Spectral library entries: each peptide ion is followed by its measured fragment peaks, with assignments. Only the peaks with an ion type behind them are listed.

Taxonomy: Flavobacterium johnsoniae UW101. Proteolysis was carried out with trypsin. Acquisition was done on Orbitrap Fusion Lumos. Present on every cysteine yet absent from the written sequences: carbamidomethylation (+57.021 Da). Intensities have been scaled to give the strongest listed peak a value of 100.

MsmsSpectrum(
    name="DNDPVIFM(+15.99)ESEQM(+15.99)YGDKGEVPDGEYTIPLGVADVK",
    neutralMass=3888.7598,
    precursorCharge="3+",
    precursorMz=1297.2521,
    peaks={169.133: (19, "int PV-CO"), 183.148: (4, "int IP-CO"), 197.127: (20, "int PV"), 211.143: (4, "int IP"), 212.065: (2, "b2-H2O"), 213.086: (6, "int DP"), 230.076: (9, "b2"), 246.180: (12, "y2"), 268.164: (7, "int PLG"), 270.107: (3, "int PDG"), 277.084: (2, "int M(+15.99)E"), 286.139: (2, "int GEV"), 295.110: (3, "int FM(+15.99)"), 310.211: (8, "int PVI"), 312.154: (7, "int DPV"), 327.092: (3, "b3-H2O"), 328.076: (4, "b3-NH3"), 343.159: (5, "int GVAD"), 345.103: (19, "b3"), 361.207: (4, "y3"), 367.232: (6, "int PLGV"), 399.149: (13, "int PDGE"), 408.194: (2, "int IFM(+15.99)"), 414.233: (5, "y4-H2O"), 424.148: (3, "b4-H2O"), 425.129: (13, "b4-NH3"), 425.238: (4, "int DPVI"), 432.244: (12, "y4"), 438.270: (5, "int PLGVA"), 442.155: (20, "b4"), 457.279: (2, "int PVIF"), 464.214: (2, "int YGDK"), 492.171: (3, "int SEQM(+15.99)"), 513.229: (5, "a5"), 523.213: (2, "b5-H2O"), 524.198: (5, "b5-NH3"), 531.312: (4, "y5"), 541.223: (15, "b5"), 553.296: (23, "int PLGVAD"), 562.212: (3, "int PDGEY"), 588.332: (13, "y6"), 637.277: (2, "b6-NH3"), 654.307: (8, "b6"), 663.259: (5, "int PDGEYT"), 701.416: (3, "y7"), 780.459: (4, "y8-H2O"), 798.468: (100, "y8"), 801.373: (4, "b7"), 911.551: (9, "y9"), 1012.598: (6, "y10"), 1175.660: (5, "y11"), 1176.661: (5, "y11+i"), 1361.726: (6, "y13"), 1362.728: (6, "y13+i"), 1573.800: (17, "y15")}
)
Reliability: firm

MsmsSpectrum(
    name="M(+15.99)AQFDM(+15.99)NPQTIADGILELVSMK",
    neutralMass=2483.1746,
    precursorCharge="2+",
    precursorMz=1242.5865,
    peaks={191.084: (17, "a2"), 219.079: (20, "b2"), 226.117: (22, "int PQ"), 243.133: (28, "int LE"), 262.084: (15, "int M(+15.99)N"), 263.069: (17, "int DM(+15.99)"), 278.151: (16, "y2"), 283.139: (36, "b3-CH4SO"), 327.165: (20, "int PQT"), 330.111: (14, "b3-NH3"), 347.137: (82, "b3"), 365.184: (83, "y3"), 440.249: (18, "int PQTI"), 464.251: (44, "y4"), 494.205: (15, "b4"), 524.178: (23, "int FDM(+15.99)N"), 577.334: (45, "y5"), 609.231: (28, "b5"), 692.270: (22, "b6-CH4SO"), 706.376: (30, "y6"), 819.459: (58, "y7"), 870.308: (29, "b7"), 989.562: (69, "y9"), 1104.591: (38, "y10"), 1175.627: (100, "y11"), 1288.709: (39, "y12"), 1389.758: (29, "y13"), 1614.866: (65, "y15")}
)
Reliability: firm

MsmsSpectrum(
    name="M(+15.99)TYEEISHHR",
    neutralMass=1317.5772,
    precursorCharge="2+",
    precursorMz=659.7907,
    peaks={136.075: (24, "imm Y"), 175.118: (42, "y1"), 185.091: (5, "b2-CH4SO"), 221.094: (28, "a2"), 231.078: (10, "b2-H2O"), 237.122: (5, "int TY-CO"), 247.107: (6, "int TY-H2O"), 249.089: (58, "b2"), 259.091: (5, "int EE"), 265.116: (7, "int TY"), 275.102: (6, "int YE-H2O"), 293.112: (12, "int YE"), 312.176: (39, "y2"), 348.151: (5, "b3-CH4SO"), 412.151: (19, "b3"), 422.153: (10, "int YEE"), 449.234: (33, "y3"), 535.752: (29, "y8²⁺"), 536.265: (96, "y4"), 577.269: (11, "y9-H2O²⁺"), 586.273: (10, "y9²⁺"), 627.797: (39, "precursor-CH4SO²⁺"), 649.349: (56, "y5"), 650.789: (14, "precursor-H2O²⁺"), 670.235: (12, "b5"), 760.383: (12, "y6-H2O"), 761.365: (7, "y6-NH3"), 778.391: (72, "y6"), 889.420: (12, "y7-H2O"), 907.432: (100, "y7"), 1053.463: (6, "y8-NH3"), 1070.494: (90, "y8"), 1171.539: (21, "y9")}
)
Reliability: firm

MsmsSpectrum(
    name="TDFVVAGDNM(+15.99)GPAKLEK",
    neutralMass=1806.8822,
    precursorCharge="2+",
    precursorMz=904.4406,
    peaks={147.112: (8, "y1"), 171.148: (5, "int VV-CO"), 189.086: (6, "a2"), 199.143: (3, "int VV"), 217.080: (38, "b2"), 219.148: (14, "int FV-CO"), 247.142: (11, "int FV"), 258.143: (8, "y2-H2O"), 263.101: (4, "int DF"), 276.154: (7, "y2"), 297.190: (12, "int PAK"), 336.154: (4, "a3"), 346.137: (4, "b3-H2O"), 354.211: (4, "int GPAK"), 362.169: (7, "int DFV"), 364.148: (100, "b3"), 389.237: (11, "y3"), 435.221: (18, "a4"), 445.205: (6, "b4-H2O"), 463.216: (29, "b4"), 517.331: (9, "y4"), 534.290: (3, "a5"), 562.281: (4, "b5"), 588.290: (4, "y11²⁺"), 685.418: (11, "y6"), 724.425: (3, "y7-H2O"), 742.440: (17, "y7"), 787.393: (3, "y15-H2O²⁺"), 825.475: (5, "y8-CH4SO"), 889.468: (3, "y8"), 939.518: (12, "y9-CH4SO"), 1003.518: (11, "y9"), 1111.565: (28, "y11-CH4SO"), 1175.563: (21, "y11"), 1182.602: (34, "y12-CH4SO"), 1246.599: (23, "y12"), 1281.670: (23, "y13-CH4SO"), 1345.667: (12, "y13")}
)
Reliability: firm

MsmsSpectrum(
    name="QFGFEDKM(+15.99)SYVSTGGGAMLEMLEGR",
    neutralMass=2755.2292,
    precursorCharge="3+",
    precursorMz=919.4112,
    peaks={175.118: (37, "y1"), 181.096: (17, "y3²⁺"), 232.139: (44, "y2"), 248.138: (24, "a2"), 258.122: (18, "b2-H2O"), 276.134: (22, "b2"), 605.302: (50, "y5"), 734.347: (54, "y6"), 834.383: (22, "b7-H2O"), 847.430: (44, "y7"), 978.467: (58, "y8"), 982.394: (19, "b8-NH3"), 1106.524: (38, "y10"), 1163.542: (37, "y11"), 1220.569: (100, "y12"), 1321.618: (32, "y13"), 1408.645: (36, "y14"), 1409.645: (43, "y14+i")}
)
Reliability: firm

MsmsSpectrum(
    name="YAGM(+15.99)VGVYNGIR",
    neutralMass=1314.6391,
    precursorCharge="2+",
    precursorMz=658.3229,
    peaks={136.075: (31, "imm Y"), 175.118: (10, "y1"), 205.062: (12, "int GM(+15.99)"), 207.111: (26, "a2"), 235.106: (14, "b2"), 276.099: (12, "int AGM(+15.99)"), 292.127: (24, "b3"), 304.129: (3, "int GM(+15.99)V"), 345.224: (5, "y3"), 375.165: (4, "b4-CH4SO"), 439.162: (15, "b4"), 459.264: (10, "y4"), 474.234: (3, "b5-CH4SO"), 605.299: (3, "y5-NH3"), 622.327: (26, "y5"), 626.325: (4, "precursor-CH4SO²⁺"), 721.393: (18, "y6"), 778.416: (100, "y7"), 877.483: (57, "y8"), 960.523: (4, "y9-CH4SO"), 1017.541: (29, "y10-CH4SO"), 1024.511: (3, "y9"), 1081.537: (14, "y10"), 1088.576: (11, "y11-CH4SO"), 1152.571: (3, "y11")}
)
Reliability: firm